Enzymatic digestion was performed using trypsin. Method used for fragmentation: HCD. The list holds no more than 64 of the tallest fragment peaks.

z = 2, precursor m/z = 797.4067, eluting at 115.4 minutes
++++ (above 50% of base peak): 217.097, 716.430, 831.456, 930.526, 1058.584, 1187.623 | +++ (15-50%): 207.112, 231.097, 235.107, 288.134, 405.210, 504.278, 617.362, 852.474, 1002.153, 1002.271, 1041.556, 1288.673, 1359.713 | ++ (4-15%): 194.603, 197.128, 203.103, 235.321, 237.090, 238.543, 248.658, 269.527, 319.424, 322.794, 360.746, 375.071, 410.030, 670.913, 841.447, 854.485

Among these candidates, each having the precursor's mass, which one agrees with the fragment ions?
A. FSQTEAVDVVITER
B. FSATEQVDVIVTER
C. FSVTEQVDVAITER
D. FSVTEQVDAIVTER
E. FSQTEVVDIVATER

Best fit: B
b and y ions with a match: 7 for A, 11 for B, 3 for C, 5 for D and 3 for E.

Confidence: 99%
Explained peaks: y7 831.456 | y8 930.526 | y9 1058.584 | y6 716.430 | y10 1187.623 | b2-H2O 217.097 | y4 504.278 | b3-H2O 288.134 | y9-NH3 1041.556 | y11 1288.673 | a2 207.112 | y12 1359.713 | y5 617.362 | y3 405.210 | b2 235.107 | internal TE 231.097 | internal TE-CO 203.103